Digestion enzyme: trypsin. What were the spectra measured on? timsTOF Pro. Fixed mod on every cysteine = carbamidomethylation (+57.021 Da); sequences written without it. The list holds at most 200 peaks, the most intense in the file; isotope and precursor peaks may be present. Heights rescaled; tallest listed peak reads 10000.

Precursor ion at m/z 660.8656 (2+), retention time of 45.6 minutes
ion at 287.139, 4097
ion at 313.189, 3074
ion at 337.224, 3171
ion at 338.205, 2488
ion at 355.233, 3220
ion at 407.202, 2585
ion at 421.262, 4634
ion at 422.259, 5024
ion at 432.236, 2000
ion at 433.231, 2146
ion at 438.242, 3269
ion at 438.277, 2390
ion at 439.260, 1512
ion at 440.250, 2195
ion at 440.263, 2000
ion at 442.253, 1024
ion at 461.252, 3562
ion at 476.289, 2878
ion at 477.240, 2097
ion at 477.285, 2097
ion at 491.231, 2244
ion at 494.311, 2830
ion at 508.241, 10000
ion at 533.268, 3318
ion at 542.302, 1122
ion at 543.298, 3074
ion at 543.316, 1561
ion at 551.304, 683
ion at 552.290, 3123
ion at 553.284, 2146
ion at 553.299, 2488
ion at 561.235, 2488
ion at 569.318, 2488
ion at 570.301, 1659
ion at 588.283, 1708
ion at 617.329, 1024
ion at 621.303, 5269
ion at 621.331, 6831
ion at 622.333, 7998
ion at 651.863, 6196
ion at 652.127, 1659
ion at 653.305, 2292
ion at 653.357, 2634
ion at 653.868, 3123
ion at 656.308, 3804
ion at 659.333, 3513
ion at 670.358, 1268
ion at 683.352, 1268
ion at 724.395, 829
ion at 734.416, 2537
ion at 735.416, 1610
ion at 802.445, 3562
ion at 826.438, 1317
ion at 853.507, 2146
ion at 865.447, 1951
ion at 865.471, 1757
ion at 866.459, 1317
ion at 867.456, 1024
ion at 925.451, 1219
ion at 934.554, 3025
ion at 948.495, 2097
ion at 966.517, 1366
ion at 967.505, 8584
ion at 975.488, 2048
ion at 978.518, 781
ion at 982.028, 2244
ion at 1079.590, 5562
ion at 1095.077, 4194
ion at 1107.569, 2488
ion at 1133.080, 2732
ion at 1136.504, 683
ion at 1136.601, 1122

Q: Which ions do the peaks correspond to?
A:
m/z 407.202: y3
m/z 508.241: y4
m/z 621.331: y5
m/z 734.416: y6
m/z 865.447: y7
m/z 433.231: y7++
m/z 966.517: y8
m/z 1079.590: y9
m/z 355.233: b3
m/z 948.495: y8-H2O
m/z 337.224: b3-H2O
m/z 338.205: b3-NH3
m/z 438.277: b4-H2O
m/z 439.260: b4-NH3
m/z 569.318: b5-H2O
m/z 570.301: b5-NH3
m/z 651.863: parent-H2O++
m/z 735.416: y6 M+1
m/z 866.459: y7 M+1
m/z 867.456: y7 M+2

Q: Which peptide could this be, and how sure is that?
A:
1. QIITMLLTEMK, probability 99%

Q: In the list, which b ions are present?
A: b3.

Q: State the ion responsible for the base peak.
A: Identity of m/z 508.241: y4 - the last 4 residues (TEMK), charge 1+.